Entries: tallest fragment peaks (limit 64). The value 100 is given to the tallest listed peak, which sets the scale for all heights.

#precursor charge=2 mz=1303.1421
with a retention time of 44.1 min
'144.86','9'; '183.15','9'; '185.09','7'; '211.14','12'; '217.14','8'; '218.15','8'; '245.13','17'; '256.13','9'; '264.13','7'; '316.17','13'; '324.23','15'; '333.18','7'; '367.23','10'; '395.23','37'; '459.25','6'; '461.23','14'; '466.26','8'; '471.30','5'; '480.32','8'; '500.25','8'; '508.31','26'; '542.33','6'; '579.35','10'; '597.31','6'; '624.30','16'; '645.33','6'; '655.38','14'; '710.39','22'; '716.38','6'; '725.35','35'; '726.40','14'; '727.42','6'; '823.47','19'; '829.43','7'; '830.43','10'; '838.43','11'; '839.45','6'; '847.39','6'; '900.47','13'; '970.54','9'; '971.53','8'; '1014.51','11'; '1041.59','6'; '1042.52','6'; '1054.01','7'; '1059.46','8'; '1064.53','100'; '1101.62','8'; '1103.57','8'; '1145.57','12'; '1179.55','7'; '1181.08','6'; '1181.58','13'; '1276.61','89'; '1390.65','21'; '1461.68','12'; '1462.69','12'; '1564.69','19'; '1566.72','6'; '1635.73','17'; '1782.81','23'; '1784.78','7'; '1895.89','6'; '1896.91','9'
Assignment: LMAPSPIIFACANPDPEITYQDAK
How sure: very strong, 99%
Modifications: none
Mass error: +3.5 ppm
Matched intensity: 77%
Backbone bonds with an ion: 19 of 23
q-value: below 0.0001
From protein: Malate dehydrogenase (Oxaloacetate-decarboxylating) (NADP(+)) (Amuc_2106, B2UPN7)
Protein positions: 273-296
Precursor neutral mass: 2604.270 Da
Assigned peaks:
'144.86','9' "unknown"; '183.15','9' "int PI-CO"; '185.09','7' "int PS"; '211.14','12' "int PI"; '217.14','8' "a2"; '218.15','8' "y2"; '245.13','17' "b2"; '256.13','9' "int APS"; '264.13','7' "unknown"; '316.17','13' "b3"; '324.23','15' "int PII"; '333.18','7' "y3"; '367.23','10' "unknown"; '395.23','37' "int PSPI"; '459.25','6' "unknown"; '461.23','14' "y4"; '466.26','8' "unknown"; '471.30','5' "int PIIF"; '480.32','8' "unknown"; '500.25','8' "b5"; '508.31','26' "int PSPII"; '542.33','6' "int PIIFA"; '579.35','10' "unknown"; '597.31','6' "b6"; '624.30','16' "y5"; '645.33','6' "unknown"; '655.38','14' "int PSPIIF"; '710.39','22' "b7"; '716.38','6' "unknown"; '725.35','35' "y6"; '726.40','14' "unknown"; '727.42','6' "unknown"; '823.47','19' "b8"; '829.43','7' "unknown"; '830.43','10' "unknown"; '838.43','11' "y7"; '839.45','6' "unknown"; '847.39','6' "unknown"; '900.47','13' "unknown"; '970.54','9' "b9"; '971.53','8' "unknown"; '1014.51','11' "unknown"; '1041.59','6' "b10"; '1042.52','6' "unknown"; '1054.01','7' "unknown"; '1059.46','8' "unknown"; '1064.53','100' "y9"; '1101.62','8' "unknown"; '1103.57','8' "unknown"; '1145.57','12' "y21++"; '1179.55','7' "y10"; '1181.08','6' "y22++"; '1181.58','13' "y22++ isotope"; '1276.61','89' "y11"; '1390.65','21' "y12"; '1461.68','12' "y13"; '1462.69','12' "y13 isotope"; '1564.69','19' "y14"; '1566.72','6' "unknown"; '1635.73','17' "y15"; '1782.81','23' "y16"; '1784.78','7' "unknown"; '1895.89','6' "y17"; '1896.91','9' "y17 isotope"

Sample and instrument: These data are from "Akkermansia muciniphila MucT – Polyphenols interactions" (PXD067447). Sampled organism(s): Akkermansia muciniphila ATCC BAA-835. Sample details: strain: MucT (ATCC BAA-835); material: cells; medium: basal medium; treatment: vehicle control; time: 21 h. Enzymatic digestion was performed using trypsin. Fragmentation was carried out by HCD, with Orbitrap Exploris 480 as the instrument.